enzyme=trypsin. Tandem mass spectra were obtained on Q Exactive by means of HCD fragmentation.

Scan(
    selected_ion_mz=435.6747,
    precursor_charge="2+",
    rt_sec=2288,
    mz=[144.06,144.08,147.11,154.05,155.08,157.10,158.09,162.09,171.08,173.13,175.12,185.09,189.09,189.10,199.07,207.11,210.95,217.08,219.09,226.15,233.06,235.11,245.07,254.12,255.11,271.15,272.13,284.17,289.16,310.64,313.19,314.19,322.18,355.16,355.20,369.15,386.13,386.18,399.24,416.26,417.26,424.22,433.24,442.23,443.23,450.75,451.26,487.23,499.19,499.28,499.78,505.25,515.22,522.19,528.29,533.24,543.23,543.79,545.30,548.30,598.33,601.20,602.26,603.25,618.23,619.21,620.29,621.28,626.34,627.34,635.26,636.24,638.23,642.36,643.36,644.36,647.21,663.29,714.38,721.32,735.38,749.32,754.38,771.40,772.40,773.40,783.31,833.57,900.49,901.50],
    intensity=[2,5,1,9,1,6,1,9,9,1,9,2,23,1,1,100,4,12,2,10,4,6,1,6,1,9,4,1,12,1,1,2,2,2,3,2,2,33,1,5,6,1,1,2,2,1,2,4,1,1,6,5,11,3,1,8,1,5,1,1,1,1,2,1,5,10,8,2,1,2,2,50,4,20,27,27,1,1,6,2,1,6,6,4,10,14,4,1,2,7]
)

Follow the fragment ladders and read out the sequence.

A neutral mass of 869.335 Da follows from the precursor at m/z 435.6747 with charge 2+.

y ladder (C-terminus first), start = water + proton (19.018):
y 522.19: +503.17 = a stretch that the mass alone does not identify
y 636.24: +114.05 = N
y 783.31: +147.07 = F
Delta (MH+ - last y): 87.03 = S

b series, reading in from the N-terminus, initial value a proton (1.007):
b2 235.11: +234.10 = perhaps A + Y, or F + S, or H + P (order unknown)
b4 505.25: +270.14 = perhaps N + R (order unknown)
b6 749.32: +244.07 = perhaps D + E, or M(+15.99) + P (order unknown)
Remaining mass between the last b ion and MH+ - H2O: 103.01 = C

Across the two ladders, b 505.25 to the complement of y 522.19: 156.09 = R

That gives SFNR(244.07 Da)C; these steps do not settle the rest.

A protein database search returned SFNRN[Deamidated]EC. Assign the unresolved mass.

244.07: N[Deamidated]E, 244.070 by calculation
The peptide's calculated mass is 869.334 Da.

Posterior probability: 99%
Peak labels:
  522.19 y_4
  636.24 y_5
  783.31 y_6
  235.11 b_2
  505.25 b_4
  310.64 b_5++
  749.32 b_6
  233.06 y_2-H2O
  618.23 y_5-H2O
  619.21 y_5-NH3
  602.26 b_5-H2O
  603.25 b_5-NH3
  207.11 a_2
  386.18 int(NRN[Deamidated])
  515.22 int(NRN[Deamidated]E)
  533.24 int(FNRN[Deamidated])